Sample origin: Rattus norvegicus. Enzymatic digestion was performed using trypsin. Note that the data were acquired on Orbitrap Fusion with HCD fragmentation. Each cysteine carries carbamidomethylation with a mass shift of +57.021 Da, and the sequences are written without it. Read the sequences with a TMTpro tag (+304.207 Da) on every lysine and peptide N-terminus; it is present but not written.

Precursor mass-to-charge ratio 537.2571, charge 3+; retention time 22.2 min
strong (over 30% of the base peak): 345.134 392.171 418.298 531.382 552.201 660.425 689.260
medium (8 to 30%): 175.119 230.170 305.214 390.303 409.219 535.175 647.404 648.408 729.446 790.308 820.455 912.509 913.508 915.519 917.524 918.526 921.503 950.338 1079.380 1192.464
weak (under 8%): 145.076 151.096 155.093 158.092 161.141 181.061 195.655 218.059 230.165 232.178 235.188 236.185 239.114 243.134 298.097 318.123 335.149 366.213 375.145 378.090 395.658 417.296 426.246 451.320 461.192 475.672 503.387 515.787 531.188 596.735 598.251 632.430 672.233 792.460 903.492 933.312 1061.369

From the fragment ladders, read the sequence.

A precursor at m/z 537.2571 with charge 3+ means a neutral mass of 1608.749 Da.

Reading the y ions from the C-terminus, with water plus a proton (19.018) as the start:
y1 175.119: +156.101 = R
y2 335.149: +160.030 = C(+57.02)
y3 392.171: +57.022 = G
y4 552.201: +160.030 = C(+57.02)
y5 689.260: +137.059 = H
y6 790.308: +101.048 = T
y7 950.338: +160.030 = C(+57.02)
y8 1079.380: +129.042 = E
y9 1192.464: +113.084 = L/I
Last y -> MH+ (whole peptide): 417.29 = L/I with the terminal +304.21

We read the b series from the N-terminus, starting from a proton (1.007):
b1 418.298: +417.291 = L/I with the terminal +304.21
b2 531.382: +113.084 = L/I
b3 660.425: +129.043 = E
b4 820.455: +160.030 = C(+57.02)
b5 921.503: +101.048 = T

IIECTHCGCR, calculated mass 1608.750 Da, is the peptide that was matched. These steps cannot tell L from I.

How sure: 99%
Annotation: y1-NH3 158.092, y1 175.119, int CG 218.059, int TH 239.114, int IE 243.134, int HC 298.097, intact tag 305.214, y2-NH3 318.123, y2 335.149, y5^2+ 345.134, y3-NH3 375.145, int CGC 378.090, a1 390.303, y3 392.171, y6^2+ 395.658, b1 418.298, y7^2+ 475.672, a2 503.387, y8-H2O^2+ 531.188, b2 531.382, y4-NH3 535.175, y4 552.201, y9^2+ 596.735, a3 632.430, b3 660.425, y5-NH3 672.233, y5 689.260, y6 790.308, a4 792.460, b4 820.455, b5-H2O 903.492, b5 921.503, y7-NH3 933.312, y7 950.338, y8-H2O 1061.369, y8 1079.380, y9 1192.464